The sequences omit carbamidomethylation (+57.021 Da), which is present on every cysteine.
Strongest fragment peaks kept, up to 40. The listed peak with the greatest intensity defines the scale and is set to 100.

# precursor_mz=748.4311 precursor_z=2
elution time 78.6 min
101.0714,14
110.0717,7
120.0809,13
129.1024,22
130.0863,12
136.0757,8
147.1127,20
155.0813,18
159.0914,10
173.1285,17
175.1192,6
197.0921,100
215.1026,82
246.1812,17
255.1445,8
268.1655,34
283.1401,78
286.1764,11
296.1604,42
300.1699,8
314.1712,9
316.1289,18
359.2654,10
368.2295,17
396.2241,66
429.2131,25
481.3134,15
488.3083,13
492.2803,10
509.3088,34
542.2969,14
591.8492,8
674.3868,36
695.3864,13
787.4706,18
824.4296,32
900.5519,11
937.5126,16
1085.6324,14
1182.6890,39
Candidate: (+42.01)-ATVPGQLIWEIVK
Probability correct: 99%
Modifications: acetylation on the N-terminus
Chemical formula: C71H114N16O19
Cleavages seen: 10 of 12
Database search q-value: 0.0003
Peak labels: b2-H2O (197.09); b2 (215.10); int PGQ (283.14); int PGQL (396.22); b3-H2O (296.16); y10 (1182.69); y5 (674.39); int PGQLI (509.31); int IWE (429.21); y1-H2O (129.10); y1 (147.11); y6 (787.47); int PG (155.08); int WE (316.13); y2 (246.18); y9 (1085.63); Q immonium (101.07); int LIWE (542.30); y4 (488.31); int PGQLIW (695.39); y1-NH3 (130.09); y7 (900.55); a3 (286.18); W immonium (159.09); y3 (359.27); b3 (314.17); int IW (300.17); y10^2+ (591.85)

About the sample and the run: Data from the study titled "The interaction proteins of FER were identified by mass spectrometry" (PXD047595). Sample source (organism): Arabidopsis thaliana. Bead-bound IP proteins denatured in GdmCl, filter-aided (10 kDa) trypsin digestion, C18 StageTip desalting; nano-LC C18 90 min gradient on Q Exactive Plus, top-20 DDA HCD. Conditions of this sample: genotype: FER-GFP transgenic; treatment: FER-GFP pull-down. The proteins underwent trypsin digestion. Data were collected with HCD fragmentation on Q Exactive Plus.